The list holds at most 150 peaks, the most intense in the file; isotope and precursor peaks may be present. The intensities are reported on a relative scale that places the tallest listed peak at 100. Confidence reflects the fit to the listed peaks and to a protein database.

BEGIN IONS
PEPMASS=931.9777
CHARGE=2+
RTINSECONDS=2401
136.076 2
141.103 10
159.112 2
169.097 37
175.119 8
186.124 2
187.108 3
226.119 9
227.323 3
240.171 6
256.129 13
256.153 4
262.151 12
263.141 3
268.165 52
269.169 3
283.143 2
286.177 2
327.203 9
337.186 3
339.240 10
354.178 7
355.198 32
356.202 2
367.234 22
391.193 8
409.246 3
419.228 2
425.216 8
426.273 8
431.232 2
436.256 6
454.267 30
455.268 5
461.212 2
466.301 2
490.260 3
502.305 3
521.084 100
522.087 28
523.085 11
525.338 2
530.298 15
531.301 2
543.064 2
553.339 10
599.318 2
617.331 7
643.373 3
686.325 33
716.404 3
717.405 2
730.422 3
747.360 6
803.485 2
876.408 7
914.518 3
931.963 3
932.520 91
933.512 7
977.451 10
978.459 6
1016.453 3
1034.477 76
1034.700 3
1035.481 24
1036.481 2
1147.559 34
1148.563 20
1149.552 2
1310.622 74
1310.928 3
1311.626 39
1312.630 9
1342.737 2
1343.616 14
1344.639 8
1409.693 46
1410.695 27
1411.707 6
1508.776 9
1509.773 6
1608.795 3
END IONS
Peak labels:
175.119 → y1
262.151 → y2
391.193 → y3
490.260 → y4
747.360 → y6
876.408 → y7
977.451 → y8
1034.477 → y9
1147.559 → y10
1310.622 → y11
1409.693 → y12
187.108 → b2
355.198 → b4
454.267 → b5
553.339 → b6
716.404 → b7
169.097 → b2-H2O
337.186 → b4-H2O
436.256 → b5-H2O
159.112 → a2
327.203 → a4
426.273 → a5
525.338 → a6
256.129 → internal SPA
263.141 → internal VY
268.165 → internal PAV
367.234 → internal PAVV
530.298 → internal PAVVY
136.076 → imm(Y)
269.169 → internal PAV isotope
356.202 → b4 isotope
455.268 → b5 isotope
531.301 → internal PAVVY isotope
717.405 → b7 isotope
978.459 → y8 isotope
1035.481 → y9 isotope
1036.481 → y9 2nd isotope
1148.563 → y10 isotope
1311.626 → y11 isotope
1312.630 → y11 2nd isotope
1410.695 → y12 isotope
1411.707 → y12 2nd isotope
Call: VSPAVVYIGTEQEVESR
Confidence: confident, 99%
Modified residues: none; Elemental formula: C81H131N21O29; Calculated monoisotopic mass: 1861.9422 Da; Bonds covered: 13 of 16; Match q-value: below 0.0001

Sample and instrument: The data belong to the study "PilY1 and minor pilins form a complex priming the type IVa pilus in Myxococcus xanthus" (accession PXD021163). The biological material was derived from Myxococcus xanthus DK 1622. The sample: strain: DK1622 derivative. Peptides were produced with trypsin as the protease. Spectrometer: Q Exactive.